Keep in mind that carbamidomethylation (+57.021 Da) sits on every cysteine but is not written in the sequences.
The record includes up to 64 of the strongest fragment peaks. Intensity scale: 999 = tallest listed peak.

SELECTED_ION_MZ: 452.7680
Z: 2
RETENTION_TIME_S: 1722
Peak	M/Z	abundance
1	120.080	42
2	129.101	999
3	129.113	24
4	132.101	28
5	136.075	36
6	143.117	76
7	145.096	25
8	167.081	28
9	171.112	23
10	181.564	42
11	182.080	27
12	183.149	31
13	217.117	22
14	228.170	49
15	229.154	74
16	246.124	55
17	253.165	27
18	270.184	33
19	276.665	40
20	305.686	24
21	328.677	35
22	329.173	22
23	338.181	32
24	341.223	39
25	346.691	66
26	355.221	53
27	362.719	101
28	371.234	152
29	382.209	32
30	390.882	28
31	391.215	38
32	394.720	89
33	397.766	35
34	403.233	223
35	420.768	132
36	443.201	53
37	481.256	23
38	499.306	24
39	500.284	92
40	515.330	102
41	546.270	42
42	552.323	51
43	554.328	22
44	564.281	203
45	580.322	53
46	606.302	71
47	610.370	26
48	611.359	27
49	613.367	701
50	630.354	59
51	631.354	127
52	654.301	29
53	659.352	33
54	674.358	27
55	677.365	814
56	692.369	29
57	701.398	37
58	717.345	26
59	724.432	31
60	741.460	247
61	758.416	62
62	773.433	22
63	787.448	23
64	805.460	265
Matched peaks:
y1+ +L 132.101
y4+ +REM(ox) 564.281
y5+ +L 677.365
y6+ +K 805.460
y6++ 403.233
b2+ +VK 228.170
b6+ 773.433
y4-CH4SO+ 500.284
y4-H2O+ 546.270
y5-CH4SO+ 613.367
y5-H2O+ 659.352
y6-CH4SO+ 741.460
y6-H2O+ 787.448
y6-CH4SO++ 371.234
y6-NH3++ 394.720
prec-CH4SO++ 420.768
immonium R 129.113
Leading candidate: VKLREM(ox)L
Est. probability: 95%
Modified residues: oxidation on M6 | Formula: C39H73N11O11S | Theoretical neutral mass: 903.5212 Da | Share of listed intensity explained: 51% | Backbone bonds with an ion: 4 of 6

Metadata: The biological material was derived from Homo sapiens. Proteins were subjected to digestion with chymotrypsin. The instrument in this experiment was Orbitrap Eclipse; ions were fragmented by HCD.